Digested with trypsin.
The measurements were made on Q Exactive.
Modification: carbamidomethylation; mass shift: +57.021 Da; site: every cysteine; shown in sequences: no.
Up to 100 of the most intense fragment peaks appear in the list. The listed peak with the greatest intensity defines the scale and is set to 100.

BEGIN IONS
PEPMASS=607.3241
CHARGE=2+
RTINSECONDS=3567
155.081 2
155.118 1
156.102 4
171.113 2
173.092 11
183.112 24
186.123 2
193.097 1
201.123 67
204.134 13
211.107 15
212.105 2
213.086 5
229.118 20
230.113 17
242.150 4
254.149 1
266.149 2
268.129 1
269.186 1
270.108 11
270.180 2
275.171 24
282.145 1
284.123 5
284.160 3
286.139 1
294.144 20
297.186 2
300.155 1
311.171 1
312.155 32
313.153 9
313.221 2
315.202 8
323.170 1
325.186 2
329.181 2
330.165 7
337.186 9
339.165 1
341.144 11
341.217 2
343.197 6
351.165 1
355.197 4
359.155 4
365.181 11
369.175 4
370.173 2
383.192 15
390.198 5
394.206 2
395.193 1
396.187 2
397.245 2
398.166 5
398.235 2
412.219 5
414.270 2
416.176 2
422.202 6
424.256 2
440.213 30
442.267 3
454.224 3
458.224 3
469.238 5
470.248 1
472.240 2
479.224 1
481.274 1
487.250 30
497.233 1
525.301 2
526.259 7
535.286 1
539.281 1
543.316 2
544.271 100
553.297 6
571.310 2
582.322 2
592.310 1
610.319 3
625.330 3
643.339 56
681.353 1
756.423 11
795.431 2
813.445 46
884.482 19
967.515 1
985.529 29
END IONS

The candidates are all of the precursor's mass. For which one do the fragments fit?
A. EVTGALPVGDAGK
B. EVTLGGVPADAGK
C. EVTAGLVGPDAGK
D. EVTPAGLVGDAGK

Answer: C
Tally of matched b and y ions: 11 for A, 8 for B, 14 for C and 7 for D.

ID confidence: 99%
Peak assignments:
y2 204.134
y3 275.171
y4 390.198
y5 487.250
y6 544.271
y7 643.339
y8 756.423
y9 813.445
y10 884.482
y11 985.529
b2 229.118
b3 330.165
b5 458.224
b6 571.310
y2-18 186.123
y5-18 469.238
y6-18 526.259
y7-18 625.330
y9-18 795.431
y11-18 967.515
b2-18 211.107
b3-18 312.155
b4-18 383.192
b5-18 440.213
b6-18 553.297
a2 201.123
a6 543.316
GP internal 155.081
GL internal 171.113
TA internal 173.092
PD internal 213.086
TAG internal 230.113
AGL internal 242.150
VGP internal 254.149
GPD internal 270.108
GLV internal 270.180
PDA internal 284.123
VTAG internal 329.181
GPDA internal 341.144
AGLV internal 341.217
TAGL internal 343.197
VGPD internal 369.175